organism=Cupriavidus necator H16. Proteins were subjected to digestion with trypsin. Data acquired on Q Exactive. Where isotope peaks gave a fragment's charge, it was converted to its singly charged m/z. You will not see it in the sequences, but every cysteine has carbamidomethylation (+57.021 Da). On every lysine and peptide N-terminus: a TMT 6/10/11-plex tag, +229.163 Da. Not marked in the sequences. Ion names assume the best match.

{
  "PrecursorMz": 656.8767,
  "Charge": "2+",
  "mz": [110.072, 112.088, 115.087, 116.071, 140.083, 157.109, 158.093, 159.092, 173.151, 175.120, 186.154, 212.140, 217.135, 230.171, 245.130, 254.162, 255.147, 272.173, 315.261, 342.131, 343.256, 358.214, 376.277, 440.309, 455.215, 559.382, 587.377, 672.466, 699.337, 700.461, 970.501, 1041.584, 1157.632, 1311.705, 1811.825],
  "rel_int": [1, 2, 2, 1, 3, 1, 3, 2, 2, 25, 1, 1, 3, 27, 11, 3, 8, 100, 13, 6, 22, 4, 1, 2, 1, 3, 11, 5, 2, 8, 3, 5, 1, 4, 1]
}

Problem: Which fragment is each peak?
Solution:
m/z 112.088: imm R-NH3
m/z 157.109: y1-H2O
m/z 158.093: y1-NH3
m/z 175.120: y1
m/z 217.135: internal-PF-CO
m/z 230.171: whole tag
m/z 245.130: internal-PF
m/z 254.162: y2-H2O
m/z 255.147: y2-NH3
m/z 272.173: y2
m/z 315.261: a1
m/z 342.131: internal-PED
m/z 343.256: b1
m/z 358.214: internal-PFI
m/z 440.309: b2
m/z 455.215: internal-IPED
m/z 559.382: a3
m/z 587.377: b3
m/z 672.466: a4
m/z 699.337: internal-PFIPED
m/z 700.461: b4
m/z 970.501: y8
m/z 1041.584: b7

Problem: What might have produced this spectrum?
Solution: {"LPFIPEDPR": "secure, 99%"}

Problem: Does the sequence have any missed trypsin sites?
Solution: Zero missed sites.

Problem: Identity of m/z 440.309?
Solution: The peak at m/z 440.309 is assigned to b2, which represents the first 2 residues (LP), charge 1+.

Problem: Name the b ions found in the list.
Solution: b1, b2, b3, b4 and b7.